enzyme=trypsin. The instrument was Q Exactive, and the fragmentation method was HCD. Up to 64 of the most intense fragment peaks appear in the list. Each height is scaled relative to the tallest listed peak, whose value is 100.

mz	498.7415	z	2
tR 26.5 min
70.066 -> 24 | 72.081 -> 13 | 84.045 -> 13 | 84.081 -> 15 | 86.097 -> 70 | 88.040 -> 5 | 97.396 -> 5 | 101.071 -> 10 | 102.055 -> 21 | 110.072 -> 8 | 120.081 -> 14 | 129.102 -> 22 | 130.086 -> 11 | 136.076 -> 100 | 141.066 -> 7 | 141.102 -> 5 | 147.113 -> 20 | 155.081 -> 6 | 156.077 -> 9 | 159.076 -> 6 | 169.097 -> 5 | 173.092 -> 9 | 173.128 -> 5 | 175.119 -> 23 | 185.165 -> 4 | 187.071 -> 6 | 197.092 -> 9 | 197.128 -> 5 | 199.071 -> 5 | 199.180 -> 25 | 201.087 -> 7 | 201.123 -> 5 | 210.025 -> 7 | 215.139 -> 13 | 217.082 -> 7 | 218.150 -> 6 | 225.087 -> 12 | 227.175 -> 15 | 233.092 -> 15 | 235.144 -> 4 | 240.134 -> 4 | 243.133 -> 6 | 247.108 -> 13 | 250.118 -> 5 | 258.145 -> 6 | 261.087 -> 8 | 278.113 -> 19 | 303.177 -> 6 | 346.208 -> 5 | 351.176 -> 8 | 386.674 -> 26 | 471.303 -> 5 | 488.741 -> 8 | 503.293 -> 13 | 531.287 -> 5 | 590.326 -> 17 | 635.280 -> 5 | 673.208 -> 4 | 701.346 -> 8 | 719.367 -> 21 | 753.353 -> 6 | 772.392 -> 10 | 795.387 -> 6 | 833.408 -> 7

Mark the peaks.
{"y1 +R": 175.12, "y2 +Q": 303.18, "y4 +SL": 503.29, "y5 +S": 590.33, "y6 +E": 719.37, "y7 +N": 833.41, "b2 +YN": 278.11, "b2-NH3": 261.09, "a2": 250.12, "immonium E-H2O": 84.05, "immonium L/I": 86.10, "immonium Q": 101.07, "immonium E": 102.06, "immonium Y": 136.08}

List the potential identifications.
YNESSLQR (prob. 99%)

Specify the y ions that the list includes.
y1, y2, y4, y5, y6 and y7.

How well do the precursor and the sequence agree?
Error in ppm: +1.2 (calculated m/z 498.7409).

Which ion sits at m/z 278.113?
Peak at m/z 278.113, assigned b2: the first 2 residues (YN), charge 1+.

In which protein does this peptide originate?
Uncharacterized protein (PLOB_00049880, A0ABN8PZ89), residues 342 to 349.